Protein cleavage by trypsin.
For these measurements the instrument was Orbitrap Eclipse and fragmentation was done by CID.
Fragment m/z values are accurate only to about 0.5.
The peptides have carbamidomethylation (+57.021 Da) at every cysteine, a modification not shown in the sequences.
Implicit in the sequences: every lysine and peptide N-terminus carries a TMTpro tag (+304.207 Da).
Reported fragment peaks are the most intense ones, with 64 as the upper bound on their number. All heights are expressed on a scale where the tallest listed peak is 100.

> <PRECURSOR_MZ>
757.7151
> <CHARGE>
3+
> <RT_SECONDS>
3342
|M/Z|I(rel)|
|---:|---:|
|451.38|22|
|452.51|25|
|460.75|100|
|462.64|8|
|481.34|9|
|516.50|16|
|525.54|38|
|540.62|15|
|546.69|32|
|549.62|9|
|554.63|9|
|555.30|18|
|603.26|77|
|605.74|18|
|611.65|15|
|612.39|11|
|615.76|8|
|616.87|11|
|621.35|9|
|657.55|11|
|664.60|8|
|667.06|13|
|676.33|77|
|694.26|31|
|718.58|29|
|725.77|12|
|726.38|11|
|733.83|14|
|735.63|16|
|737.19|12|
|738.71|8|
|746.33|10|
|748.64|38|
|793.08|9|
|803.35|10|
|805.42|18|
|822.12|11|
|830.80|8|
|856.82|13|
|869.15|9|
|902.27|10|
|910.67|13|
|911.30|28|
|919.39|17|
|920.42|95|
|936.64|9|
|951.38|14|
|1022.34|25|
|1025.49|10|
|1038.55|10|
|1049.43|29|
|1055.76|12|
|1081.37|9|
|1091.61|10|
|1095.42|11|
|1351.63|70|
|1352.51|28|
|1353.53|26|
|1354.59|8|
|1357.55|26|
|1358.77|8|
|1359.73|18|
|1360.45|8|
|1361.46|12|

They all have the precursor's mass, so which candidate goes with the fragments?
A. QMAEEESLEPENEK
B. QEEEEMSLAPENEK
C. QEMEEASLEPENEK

C fits best.

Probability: 0.99
What each peak is: {"451.38": "y1", "694.26": "y3", "920.42": "y5", "460.75": "y5^2+", "1049.43": "y6", "525.54": "y6^2+", "725.77": "y10^2+", "822.12": "b4", "951.38": "b5", "1022.34": "b6", "555.30": "b7^2+", "611.65": "b8^2+", "1351.63": "b9", "676.33": "b9^2+", "805.42": "y4-H2O or b4-NH3", "1352.51": "b9 iso1"}